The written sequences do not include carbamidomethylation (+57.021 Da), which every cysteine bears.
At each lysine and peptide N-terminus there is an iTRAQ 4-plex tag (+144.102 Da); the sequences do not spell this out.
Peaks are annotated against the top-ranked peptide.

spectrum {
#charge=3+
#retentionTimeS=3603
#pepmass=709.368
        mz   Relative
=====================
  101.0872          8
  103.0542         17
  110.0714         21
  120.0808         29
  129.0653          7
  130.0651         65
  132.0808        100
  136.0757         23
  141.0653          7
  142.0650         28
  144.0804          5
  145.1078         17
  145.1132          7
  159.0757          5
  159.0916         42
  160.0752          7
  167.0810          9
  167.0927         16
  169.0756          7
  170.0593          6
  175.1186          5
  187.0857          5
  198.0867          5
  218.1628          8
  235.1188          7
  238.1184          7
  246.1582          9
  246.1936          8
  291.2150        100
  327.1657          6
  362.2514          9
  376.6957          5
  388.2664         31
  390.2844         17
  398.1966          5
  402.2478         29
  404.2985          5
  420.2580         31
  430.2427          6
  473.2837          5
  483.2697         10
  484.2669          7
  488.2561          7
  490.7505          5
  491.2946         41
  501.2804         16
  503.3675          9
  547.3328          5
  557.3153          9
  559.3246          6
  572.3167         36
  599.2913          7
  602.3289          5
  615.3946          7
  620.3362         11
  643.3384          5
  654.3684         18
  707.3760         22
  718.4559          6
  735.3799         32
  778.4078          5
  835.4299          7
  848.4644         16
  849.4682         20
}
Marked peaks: y1 +K = 291.2150; y2 +E = 420.2580; y3 +A = 491.2946; y4 +E = 620.3362; y5 +S = 707.3760; y6 +A = 778.4078; y7 +G = 835.4299; b1 +T = 246.1582; b3 +PS = 430.2427; b4 +A = 501.2804; b5 +A = 572.3167; b6 +Y = 735.3799; b7 +L = 848.4644; y3-H2O = 473.2837; y4-H2O = 602.3289; b4-H2O = 483.2697; a1 = 218.1628; a3 = 402.2478; internal-GA = 129.0653; internal-SA-H2O = 141.0653; internal-SA = 159.0757; internal-PSAA = 327.1657; immonium Y = 136.0757; immonium W = 159.0916; cleaved tag = 145.1078
Sequence: TPSAAYLWVGTGASEAEK, very strong, 99%
Matched intensity: 48%
Bond coverage: 13 of 17
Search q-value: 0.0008
Protein: Gelsolin (GSN, P06396)
Position in protein: 598-615
Order taken from the database: P2-S3, W8-T11

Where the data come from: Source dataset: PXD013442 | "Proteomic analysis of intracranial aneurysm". Taxon: Homo sapiens. Conditions of this sample: material: brain vessel tissue; groups in itraq mix: control and three intracranial aneurysm subgroups (pooled). Proteolytic enzyme: trypsin. MS instrument: LTQ Orbitrap | fragmentation: HCD.